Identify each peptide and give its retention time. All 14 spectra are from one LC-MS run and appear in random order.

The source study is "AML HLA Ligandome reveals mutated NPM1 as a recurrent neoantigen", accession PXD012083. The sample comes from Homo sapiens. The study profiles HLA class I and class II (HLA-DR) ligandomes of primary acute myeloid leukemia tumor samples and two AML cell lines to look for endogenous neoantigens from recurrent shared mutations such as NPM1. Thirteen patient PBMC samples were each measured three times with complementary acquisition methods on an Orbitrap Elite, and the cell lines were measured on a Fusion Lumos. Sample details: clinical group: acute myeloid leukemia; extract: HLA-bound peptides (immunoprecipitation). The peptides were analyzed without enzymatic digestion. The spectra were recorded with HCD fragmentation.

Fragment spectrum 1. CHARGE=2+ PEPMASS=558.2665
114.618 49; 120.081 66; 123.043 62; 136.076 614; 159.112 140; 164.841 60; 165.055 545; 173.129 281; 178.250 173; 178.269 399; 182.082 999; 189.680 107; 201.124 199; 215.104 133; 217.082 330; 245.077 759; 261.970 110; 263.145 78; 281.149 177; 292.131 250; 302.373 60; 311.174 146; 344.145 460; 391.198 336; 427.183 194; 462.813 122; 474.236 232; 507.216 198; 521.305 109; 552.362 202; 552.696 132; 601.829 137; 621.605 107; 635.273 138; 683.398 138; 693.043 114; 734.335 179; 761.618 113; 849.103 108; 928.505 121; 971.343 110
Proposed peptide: DEVYQVTVY
Confidence: secure
Peak assignments: 136.076 (imm Y), 173.129 (int(VT-CO)), 182.082 (y1), 201.124 (int(VT)), 217.082 (a2), 245.077 (b2), 281.149 (y2), 292.131 (int(YQ)), 344.145 (b3), 391.198 (int(VYQ)), 635.273 (b5), 734.335 (b6)
tR = 75.5 min

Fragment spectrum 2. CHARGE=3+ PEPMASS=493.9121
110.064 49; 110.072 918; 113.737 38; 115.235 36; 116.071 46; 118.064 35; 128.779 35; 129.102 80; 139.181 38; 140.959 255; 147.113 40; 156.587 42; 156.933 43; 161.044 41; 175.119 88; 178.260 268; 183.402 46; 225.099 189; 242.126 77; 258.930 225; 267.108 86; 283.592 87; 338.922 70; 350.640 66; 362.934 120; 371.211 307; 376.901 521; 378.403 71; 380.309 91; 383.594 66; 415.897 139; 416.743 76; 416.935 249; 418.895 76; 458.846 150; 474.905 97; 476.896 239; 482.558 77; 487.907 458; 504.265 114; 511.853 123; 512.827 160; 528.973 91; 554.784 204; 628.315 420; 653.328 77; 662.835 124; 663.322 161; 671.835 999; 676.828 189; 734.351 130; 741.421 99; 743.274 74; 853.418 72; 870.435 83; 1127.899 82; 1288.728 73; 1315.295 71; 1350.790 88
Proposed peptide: HSFTHEAPNQRR
Confidence: secure
Peak assignments: 110.072 (imm H), 175.119 (y1), 225.099 (b2), 267.108 (int(HE)), 371.211 (y6²⁺), 487.907 (p-H2O³⁺), 504.265 (y8²⁺), 554.784 (y9²⁺), 628.315 (y10²⁺), 662.835 (y11-H2O²⁺), 663.322 (y11-NH3²⁺), 671.835 (y11²⁺), 741.421 (y6)
tR = 12.1 min

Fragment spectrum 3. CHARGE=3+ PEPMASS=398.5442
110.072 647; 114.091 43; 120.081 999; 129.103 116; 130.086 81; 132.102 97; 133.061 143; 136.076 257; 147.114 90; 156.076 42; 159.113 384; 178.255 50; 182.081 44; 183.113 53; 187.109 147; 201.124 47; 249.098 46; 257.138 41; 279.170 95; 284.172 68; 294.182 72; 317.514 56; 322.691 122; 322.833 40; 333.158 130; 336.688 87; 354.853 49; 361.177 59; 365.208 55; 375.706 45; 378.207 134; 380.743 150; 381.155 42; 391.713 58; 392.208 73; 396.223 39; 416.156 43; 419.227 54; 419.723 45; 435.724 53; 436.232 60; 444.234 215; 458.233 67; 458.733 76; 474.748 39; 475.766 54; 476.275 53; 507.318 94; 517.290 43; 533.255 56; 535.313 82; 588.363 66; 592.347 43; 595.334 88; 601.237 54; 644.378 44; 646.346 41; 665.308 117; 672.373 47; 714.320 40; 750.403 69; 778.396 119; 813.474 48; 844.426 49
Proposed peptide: DQHQRIHFL
Confidence: secure
Peak assignments: 110.072 (imm H), 114.091 (y1-H2O), 120.081 (imm F), 132.102 (y1), 279.170 (y2), 317.514 (y7³⁺), 333.158 (b5²⁺), 381.155 (b3), 458.233 (b7²⁺), 458.733 (b7²⁺ 13C), 475.766 (y7²⁺), 535.313 (int(HQRI)), 665.308 (b5), 750.403 (a6), 778.396 (b6), 813.474 (y6)
tR = 52.2 min

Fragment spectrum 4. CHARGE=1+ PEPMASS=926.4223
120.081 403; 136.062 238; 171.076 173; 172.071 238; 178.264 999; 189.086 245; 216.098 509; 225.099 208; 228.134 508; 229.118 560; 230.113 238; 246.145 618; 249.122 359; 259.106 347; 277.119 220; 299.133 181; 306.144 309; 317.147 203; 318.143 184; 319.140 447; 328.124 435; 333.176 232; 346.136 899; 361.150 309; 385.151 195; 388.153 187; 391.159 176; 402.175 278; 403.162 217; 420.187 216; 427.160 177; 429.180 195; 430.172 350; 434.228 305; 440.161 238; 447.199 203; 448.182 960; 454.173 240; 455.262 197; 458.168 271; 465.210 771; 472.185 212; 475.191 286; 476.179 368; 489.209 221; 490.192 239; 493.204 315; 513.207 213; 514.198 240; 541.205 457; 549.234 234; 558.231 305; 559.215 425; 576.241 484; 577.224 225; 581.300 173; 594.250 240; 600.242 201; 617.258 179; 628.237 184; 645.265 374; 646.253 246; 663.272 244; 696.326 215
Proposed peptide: SSNGFTSQV
Confidence: secure
Peak assignments: 120.081 (imm F), 228.134 (y2-H2O), 246.145 (y2), 259.106 (int(SNG)), 299.133 (int(TSQ-H2O)), 306.144 (int(GFT)), 317.147 (int(TSQ)), 318.143 (a4), 319.140 (int(NGF)), 328.124 (b4-H2O), 333.176 (y3), 346.136 (b4), 420.187 (int(NGFT)), 434.228 (y4), 465.210 (a5), 475.191 (b5-H2O), 476.179 (b5-NH3), 493.204 (b5), 576.241 (b6-H2O), 577.224 (b6-NH3), 581.300 (y5), 594.250 (b6), 663.272 (b7-H2O)
tR = 49.5 min

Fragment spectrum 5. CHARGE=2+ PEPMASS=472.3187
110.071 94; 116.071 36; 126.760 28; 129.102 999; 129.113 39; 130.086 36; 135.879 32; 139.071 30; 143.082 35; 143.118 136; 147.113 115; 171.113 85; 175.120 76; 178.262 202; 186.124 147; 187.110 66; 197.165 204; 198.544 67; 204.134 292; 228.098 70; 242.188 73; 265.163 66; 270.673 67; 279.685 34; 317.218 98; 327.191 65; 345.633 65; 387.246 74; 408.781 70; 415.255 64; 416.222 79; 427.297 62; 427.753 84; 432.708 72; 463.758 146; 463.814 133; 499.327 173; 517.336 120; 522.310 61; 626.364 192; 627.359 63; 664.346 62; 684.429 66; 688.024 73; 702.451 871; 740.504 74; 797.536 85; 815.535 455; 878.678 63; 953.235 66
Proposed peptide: KIGKSILGK
Confidence: secure
Peak assignments: 129.102 (y1-H2O), 130.086 (y1-NH3), 143.118 (int(IG-CO)), 147.113 (y1), 171.113 (int(IG)), 186.124 (y2-H2O), 187.110 (y2-NH3), 204.134 (y2), 242.188 (b2), 317.218 (y3), 427.297 (b4), 499.327 (y5-H2O), 517.336 (y5), 702.451 (y7), 740.504 (b7), 797.536 (b8), 815.535 (y8)
tR = 26.4 min

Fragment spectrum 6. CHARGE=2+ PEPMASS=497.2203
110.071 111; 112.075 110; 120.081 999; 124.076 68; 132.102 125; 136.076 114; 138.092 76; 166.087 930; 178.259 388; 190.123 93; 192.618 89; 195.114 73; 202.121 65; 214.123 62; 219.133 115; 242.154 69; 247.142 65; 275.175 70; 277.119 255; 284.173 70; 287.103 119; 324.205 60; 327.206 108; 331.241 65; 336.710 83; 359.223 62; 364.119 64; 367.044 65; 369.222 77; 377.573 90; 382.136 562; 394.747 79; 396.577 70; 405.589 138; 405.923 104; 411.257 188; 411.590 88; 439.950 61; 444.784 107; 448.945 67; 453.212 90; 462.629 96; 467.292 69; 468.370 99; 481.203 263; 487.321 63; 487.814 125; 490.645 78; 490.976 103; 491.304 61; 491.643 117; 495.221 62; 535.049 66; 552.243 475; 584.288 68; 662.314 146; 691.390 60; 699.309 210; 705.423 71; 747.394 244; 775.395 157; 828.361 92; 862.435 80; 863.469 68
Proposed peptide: DEHVAFEF
Confidence: secure
Peak assignments: 110.071 (imm H), 120.081 (imm F), 166.087 (y1), 277.119 (y2-H2O), 382.136 (b3), 453.212 (a4), 481.203 (b4), 495.221 (y4-H2O), 552.243 (b5), 699.309 (b6), 828.361 (b7)
tR = 82.0 min

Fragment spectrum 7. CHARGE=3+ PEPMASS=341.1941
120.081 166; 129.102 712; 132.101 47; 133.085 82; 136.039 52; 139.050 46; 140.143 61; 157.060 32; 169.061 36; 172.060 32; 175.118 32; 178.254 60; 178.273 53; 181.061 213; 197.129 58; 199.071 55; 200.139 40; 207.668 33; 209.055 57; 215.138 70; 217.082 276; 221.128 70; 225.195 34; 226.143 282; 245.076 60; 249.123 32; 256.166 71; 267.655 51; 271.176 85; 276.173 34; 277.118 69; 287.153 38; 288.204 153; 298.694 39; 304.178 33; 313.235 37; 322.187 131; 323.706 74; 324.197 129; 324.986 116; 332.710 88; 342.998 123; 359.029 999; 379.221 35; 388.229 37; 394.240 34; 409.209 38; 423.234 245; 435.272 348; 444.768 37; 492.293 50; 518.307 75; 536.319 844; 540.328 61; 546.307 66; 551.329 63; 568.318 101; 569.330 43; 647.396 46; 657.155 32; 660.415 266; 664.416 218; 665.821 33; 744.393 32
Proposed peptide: DELKTFRL
Confidence: secure
Peak assignments: 120.081 (imm F), 132.101 (y1), 217.082 (a2), 245.076 (b2), 271.176 (y2-NH3), 288.204 (y2), 323.706 (y5-H2O²⁺), 324.197 (y5-NH3²⁺), 332.710 (y5²⁺), 435.272 (y3), 444.768 (y7-H2O²⁺), 518.307 (y4-H2O), 536.319 (y4), 647.396 (y5-NH3), 664.416 (y5)
tR = 68.4 min

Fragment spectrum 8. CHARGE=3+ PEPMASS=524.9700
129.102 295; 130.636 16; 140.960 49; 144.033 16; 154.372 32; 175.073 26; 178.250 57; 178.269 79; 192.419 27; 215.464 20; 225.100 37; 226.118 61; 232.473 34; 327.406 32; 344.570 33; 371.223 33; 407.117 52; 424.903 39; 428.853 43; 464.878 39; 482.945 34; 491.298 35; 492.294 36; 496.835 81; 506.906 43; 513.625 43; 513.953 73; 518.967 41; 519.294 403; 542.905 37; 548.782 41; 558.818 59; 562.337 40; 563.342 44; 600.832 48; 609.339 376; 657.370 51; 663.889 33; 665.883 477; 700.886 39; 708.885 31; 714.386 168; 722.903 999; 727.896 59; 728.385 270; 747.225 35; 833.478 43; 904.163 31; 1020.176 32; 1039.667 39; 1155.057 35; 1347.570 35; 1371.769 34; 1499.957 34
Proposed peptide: KNITQRGNVAKTSR
Confidence: secure
Peak assignments: 226.118 (b2-NH3), 371.223 (b6²⁺), 491.298 (y4), 518.967 (p-H2O³⁺), 519.294 (p-NH3³⁺), 558.818 (y10²⁺), 562.337 (y5), 600.832 (y11-NH3²⁺), 609.339 (y11²⁺), 657.370 (y12-NH3²⁺), 665.883 (y12²⁺), 714.386 (y13-NH3²⁺), 722.903 (y13²⁺)
tR = 7.1 min

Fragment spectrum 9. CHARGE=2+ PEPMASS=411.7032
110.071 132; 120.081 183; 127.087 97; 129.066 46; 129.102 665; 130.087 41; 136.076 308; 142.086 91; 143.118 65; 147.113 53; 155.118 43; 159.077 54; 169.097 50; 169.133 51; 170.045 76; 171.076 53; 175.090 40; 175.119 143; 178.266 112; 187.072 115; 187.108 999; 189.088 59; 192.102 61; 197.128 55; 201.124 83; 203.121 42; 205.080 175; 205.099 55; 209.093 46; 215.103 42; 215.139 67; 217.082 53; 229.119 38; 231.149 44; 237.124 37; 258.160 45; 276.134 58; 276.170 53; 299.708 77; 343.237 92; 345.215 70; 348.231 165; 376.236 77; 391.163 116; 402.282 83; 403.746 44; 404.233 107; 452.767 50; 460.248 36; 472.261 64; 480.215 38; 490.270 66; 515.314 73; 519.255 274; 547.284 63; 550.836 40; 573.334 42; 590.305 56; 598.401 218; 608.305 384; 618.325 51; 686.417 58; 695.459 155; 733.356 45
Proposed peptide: DVKFGADA
Confidence: secure
Peak assignments: 120.081 (imm F), 187.072 (y2-H2O), 187.108 (a2), 205.080 (y2), 215.103 (b2), 237.124 (b4-NH3²⁺), 276.134 (int(FGA)), 391.163 (int(FGAD)), 404.233 (int(KFGA)), 472.261 (b4-H2O), 480.215 (y5), 490.270 (b4), 547.284 (b5), 590.305 (y6-H2O), 608.305 (y6), 618.325 (b6), 733.356 (b7)
tR = 43.0 min

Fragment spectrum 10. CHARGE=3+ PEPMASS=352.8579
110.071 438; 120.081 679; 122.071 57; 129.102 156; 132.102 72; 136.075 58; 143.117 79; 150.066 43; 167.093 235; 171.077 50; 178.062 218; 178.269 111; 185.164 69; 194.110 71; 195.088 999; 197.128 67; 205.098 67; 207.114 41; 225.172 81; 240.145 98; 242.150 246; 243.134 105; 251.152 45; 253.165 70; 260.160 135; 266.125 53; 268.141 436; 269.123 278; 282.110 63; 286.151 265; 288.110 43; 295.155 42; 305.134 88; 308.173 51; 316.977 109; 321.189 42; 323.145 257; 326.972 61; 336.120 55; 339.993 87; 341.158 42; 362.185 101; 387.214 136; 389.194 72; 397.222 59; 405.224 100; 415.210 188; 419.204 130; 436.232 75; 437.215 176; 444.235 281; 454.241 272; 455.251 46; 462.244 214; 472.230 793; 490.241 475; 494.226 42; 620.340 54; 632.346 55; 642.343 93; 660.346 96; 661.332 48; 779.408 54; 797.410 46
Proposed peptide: ERFGLGHQL
Confidence: secure
Peak assignments: 110.071 (imm H), 120.081 (imm F), 132.102 (y1), 167.093 (int(GH-CO)), 195.088 (int(GH)), 205.098 (int(FG)), 242.150 (y2-H2O), 243.134 (y2-NH3), 260.160 (y2), 266.125 (int(HQ)), 268.141 (b2-H2O), 269.123 (b2-NH3), 286.151 (b2), 308.173 (int(LGH)), 323.145 (int(GHQ)), 397.222 (y3), 405.224 (a3), 415.210 (b3-H2O), 436.232 (y4-H2O), 437.215 (y4-NH3), 454.241 (y4), 462.244 (a4), 472.230 (b4-H2O), 490.241 (b4), 660.346 (b6), 797.410 (b7)
tR = 54.3 min

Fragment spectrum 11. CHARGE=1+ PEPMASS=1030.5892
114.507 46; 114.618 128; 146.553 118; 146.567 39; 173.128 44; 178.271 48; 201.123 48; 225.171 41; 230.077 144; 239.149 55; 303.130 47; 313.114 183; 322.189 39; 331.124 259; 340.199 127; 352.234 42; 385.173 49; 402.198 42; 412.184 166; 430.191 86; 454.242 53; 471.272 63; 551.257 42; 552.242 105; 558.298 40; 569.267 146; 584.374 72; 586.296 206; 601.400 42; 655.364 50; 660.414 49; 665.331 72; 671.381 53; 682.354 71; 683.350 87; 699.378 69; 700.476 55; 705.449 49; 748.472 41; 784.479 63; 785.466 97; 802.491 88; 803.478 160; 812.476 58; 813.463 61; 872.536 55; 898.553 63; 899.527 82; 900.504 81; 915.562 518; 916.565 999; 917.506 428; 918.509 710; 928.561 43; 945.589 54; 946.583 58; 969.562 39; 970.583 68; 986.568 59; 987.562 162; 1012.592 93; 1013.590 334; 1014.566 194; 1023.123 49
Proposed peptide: DNTVRIISL
Confidence: secure
Peak assignments: 201.123 (y2-H2O), 230.077 (b2), 303.130 (a3), 331.124 (b3), 402.198 (a4), 412.184 (b4-H2O), 430.191 (b4), 558.298 (a5), 569.267 (b5-NH3), 584.374 (y5-NH3), 586.296 (b5), 601.400 (y5), 671.381 (a6), 682.354 (b6-NH3), 699.378 (b6), 700.476 (y6), 784.479 (y7-NH3), 812.476 (b7), 898.553 (y8-NH3), 915.562 (y8), 1012.592 (p-H2O)
tR = 78.2 min

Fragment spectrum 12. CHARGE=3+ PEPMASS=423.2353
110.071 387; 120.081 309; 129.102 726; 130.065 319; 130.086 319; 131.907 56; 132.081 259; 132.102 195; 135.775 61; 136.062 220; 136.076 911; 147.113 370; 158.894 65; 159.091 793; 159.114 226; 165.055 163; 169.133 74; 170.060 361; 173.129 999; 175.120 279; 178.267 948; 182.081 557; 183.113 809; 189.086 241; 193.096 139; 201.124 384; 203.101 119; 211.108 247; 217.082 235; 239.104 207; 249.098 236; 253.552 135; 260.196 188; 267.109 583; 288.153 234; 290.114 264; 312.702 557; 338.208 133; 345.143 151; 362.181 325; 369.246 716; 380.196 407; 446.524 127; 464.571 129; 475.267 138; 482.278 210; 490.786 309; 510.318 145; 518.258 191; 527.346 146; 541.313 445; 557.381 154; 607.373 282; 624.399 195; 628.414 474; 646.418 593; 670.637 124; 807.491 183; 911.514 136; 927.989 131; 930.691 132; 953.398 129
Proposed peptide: WTQDLPPVRR
Confidence: secure
Peak assignments: 159.091 (imm W), 175.120 (y1), 312.702 (y5²⁺), 345.143 (int(TQD)), 369.246 (y6²⁺), 482.278 (y8-NH3²⁺), 490.786 (y8²⁺), 510.318 (y4-NH3), 527.346 (y4), 541.313 (y9²⁺), 607.373 (y5-NH3), 624.399 (y5)
tR = 49.6 min

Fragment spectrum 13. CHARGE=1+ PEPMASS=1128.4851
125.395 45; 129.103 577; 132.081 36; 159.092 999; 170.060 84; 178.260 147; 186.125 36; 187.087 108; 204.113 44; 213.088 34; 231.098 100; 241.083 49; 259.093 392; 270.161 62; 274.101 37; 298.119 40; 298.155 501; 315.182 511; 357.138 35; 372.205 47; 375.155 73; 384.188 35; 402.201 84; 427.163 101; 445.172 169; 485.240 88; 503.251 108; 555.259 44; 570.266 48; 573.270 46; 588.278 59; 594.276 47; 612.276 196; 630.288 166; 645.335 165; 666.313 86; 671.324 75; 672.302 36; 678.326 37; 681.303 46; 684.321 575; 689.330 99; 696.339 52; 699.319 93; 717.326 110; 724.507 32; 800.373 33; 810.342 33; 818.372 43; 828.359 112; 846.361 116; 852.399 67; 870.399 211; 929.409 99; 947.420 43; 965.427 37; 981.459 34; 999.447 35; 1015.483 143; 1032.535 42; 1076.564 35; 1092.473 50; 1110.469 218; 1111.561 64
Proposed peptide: EEWKGSETY
Confidence: secure
Peak assignments: 159.092 (imm W), 186.125 (int(KG)), 231.098 (a2), 259.093 (b2), 274.101 (int(GSE)), 315.182 (int(WK)), 372.205 (int(WKG)), 375.155 (int(GSET)), 402.201 (int(KGSE)), 445.172 (b3), 555.259 (b4-H2O), 573.270 (b4), 612.276 (b5-H2O), 630.288 (b5), 666.313 (y6-H2O), 684.321 (y6), 689.330 (a6), 699.319 (b6-H2O), 717.326 (b6), 818.372 (a7), 828.359 (b7-H2O), 846.361 (b7), 852.399 (y7-H2O), 870.399 (y7), 929.409 (b8-H2O), 947.420 (b8), 999.447 (y8), 1110.469 (p-H2O)
tR = 45.5 min

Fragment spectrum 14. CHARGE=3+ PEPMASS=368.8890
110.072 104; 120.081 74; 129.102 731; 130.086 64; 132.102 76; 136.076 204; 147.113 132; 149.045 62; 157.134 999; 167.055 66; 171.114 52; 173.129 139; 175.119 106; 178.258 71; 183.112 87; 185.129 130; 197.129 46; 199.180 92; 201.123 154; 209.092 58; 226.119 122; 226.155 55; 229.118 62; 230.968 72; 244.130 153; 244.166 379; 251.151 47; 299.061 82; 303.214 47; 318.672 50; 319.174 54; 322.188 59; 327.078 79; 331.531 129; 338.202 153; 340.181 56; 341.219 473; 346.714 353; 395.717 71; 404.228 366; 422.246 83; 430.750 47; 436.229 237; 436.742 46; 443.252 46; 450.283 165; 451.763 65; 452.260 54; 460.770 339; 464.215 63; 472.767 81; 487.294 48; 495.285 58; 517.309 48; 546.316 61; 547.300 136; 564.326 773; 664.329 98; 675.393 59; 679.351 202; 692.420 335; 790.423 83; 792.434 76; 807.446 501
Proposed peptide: AILDKNFRK
Confidence: secure
Peak assignments: 120.081 (imm F), 129.102 (y1-H2O), 130.086 (y1-NH3), 147.113 (y1), 157.134 (a2), 185.129 (b2), 201.123 (int(LD-CO)), 229.118 (int(LD)), 244.130 (int(DK)), 303.214 (y2), 338.202 (y5-NH3²⁺), 346.714 (y5²⁺), 395.717 (y6-NH3²⁺), 404.228 (y6²⁺), 450.283 (y3), 451.763 (y7-H2O²⁺), 452.260 (y7-NH3²⁺), 460.770 (y7²⁺), 517.309 (y8²⁺), 546.316 (y4-H2O), 547.300 (y4-NH3), 564.326 (y4), 675.393 (y5-NH3), 692.420 (y5), 790.423 (y6-NH3), 807.446 (y6)
tR = 33.9 min